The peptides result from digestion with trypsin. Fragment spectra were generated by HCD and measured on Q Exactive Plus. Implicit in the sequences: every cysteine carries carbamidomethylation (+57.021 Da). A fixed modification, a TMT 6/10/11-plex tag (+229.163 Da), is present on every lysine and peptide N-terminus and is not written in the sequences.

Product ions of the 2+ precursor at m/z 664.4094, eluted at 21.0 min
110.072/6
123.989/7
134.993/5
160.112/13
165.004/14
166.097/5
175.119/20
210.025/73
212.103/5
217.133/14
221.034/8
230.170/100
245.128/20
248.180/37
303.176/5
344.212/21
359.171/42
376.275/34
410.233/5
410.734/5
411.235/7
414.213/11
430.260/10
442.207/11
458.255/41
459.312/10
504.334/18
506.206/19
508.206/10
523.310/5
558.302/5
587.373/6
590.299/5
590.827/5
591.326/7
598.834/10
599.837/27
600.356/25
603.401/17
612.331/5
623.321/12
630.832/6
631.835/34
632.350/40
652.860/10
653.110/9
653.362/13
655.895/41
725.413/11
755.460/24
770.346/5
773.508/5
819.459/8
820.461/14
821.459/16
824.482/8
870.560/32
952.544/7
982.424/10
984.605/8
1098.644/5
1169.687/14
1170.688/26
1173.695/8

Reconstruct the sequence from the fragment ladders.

Neutral precursor mass: 1326.804 Da, from m/z 664.4094 at charge 2+.

The y series is read from the C-terminus and starts from water plus a proton (19.018):
y1 376.275: +357.257 = K(+229.16)
y2 504.334: +128.059 = Q
y3 603.401: +99.067 = V
y5 773.508: +170.107 = a gap that could be A + V, or G + L/I
y6 870.560: +97.052 = P
y7 984.605: +114.045 = N
What is left from the last y ion to MH+: 343.21 = N with the terminal +229.16

Start at 1.007 (a proton) and follow the b series from the N-terminus:
b1 344.212: +343.205 = N with the terminal +229.16
b2 458.255: +114.043 = N
b4 612.331: +154.076 = a gap that could be G + P
b5 725.413: +113.082 = L/I
b6 824.482: +99.069 = V
b7 952.544: +128.062 = Q
MH+ less water exceeds the last b ion by 357.26, corresponding to K(+229.16)

Joining the ladders at b 612.331 and y 773.508: 57.02 = G

Matched to NNPGIVQK, 1326.803 Da calc. Telling L from I takes more than these masses.

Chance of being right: 99%
Assigned peaks:
376.275 → y1
504.334 → y2
603.401 → y3
773.508 → y5
870.560 → y6
984.605 → y7
344.212 → b1
458.255 → b2
612.331 → b4
725.413 → b5
824.482 → b6
952.544 → b7
430.260 → a2
655.895 → p-NH3++
230.170 → whole tag